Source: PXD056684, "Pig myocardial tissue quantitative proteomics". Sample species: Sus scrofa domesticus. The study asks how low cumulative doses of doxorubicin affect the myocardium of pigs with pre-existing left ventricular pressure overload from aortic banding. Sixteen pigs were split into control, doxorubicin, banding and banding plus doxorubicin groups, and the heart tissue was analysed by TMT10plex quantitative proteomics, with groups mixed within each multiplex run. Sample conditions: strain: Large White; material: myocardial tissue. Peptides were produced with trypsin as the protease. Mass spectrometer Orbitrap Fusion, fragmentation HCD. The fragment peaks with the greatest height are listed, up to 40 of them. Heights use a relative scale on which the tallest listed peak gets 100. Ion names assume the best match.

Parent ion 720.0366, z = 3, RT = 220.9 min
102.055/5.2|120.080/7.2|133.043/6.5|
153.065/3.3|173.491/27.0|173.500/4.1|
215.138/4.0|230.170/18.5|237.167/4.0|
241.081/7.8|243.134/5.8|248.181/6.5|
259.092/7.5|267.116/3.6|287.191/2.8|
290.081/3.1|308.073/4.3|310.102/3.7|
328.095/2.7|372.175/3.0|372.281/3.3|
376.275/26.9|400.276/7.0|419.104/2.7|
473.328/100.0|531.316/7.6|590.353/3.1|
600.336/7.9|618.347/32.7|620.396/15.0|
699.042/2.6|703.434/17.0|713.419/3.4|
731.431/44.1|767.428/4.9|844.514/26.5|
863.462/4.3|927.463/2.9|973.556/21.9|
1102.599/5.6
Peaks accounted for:
- 376.275: y1
- 473.328: y2
- 237.167: y2^2
- 620.396: y3
- 767.428: y4
- 927.463: y5
- 287.191: b1
- 400.276: b2
- 531.316: b3
- 618.347: b4
- 731.431: b5
- 844.514: b6
- 973.556: b7
- 1102.599: b8
- 863.462: y5-CH4SO
- 600.336: b4-H2O
- 713.419: b5-H2O
- 372.281: a2
- 590.353: a4
- 703.434: a5
- 215.138: int(LE-CO)
- 241.081: int(EE-H2O)
- 243.134: int(LE)
- 259.092: int(EE)
- 290.081: int(EC(cam))
- 308.073: int(C(cam)M(ox))
- 372.175: int(LEE)
- 102.055: imm(E)
- 120.080: imm(F)
- 133.043: imm(C(cam))
- 230.170: intact tag
Peptide candidates: {"(tmt)-GIMSILEEEC(cam)M(ox)FPK(tmt)": 0.99}
Calculated mass: 2157.0926 Da
Explained intensity: 88%
Termini: one end was not made by the enzyme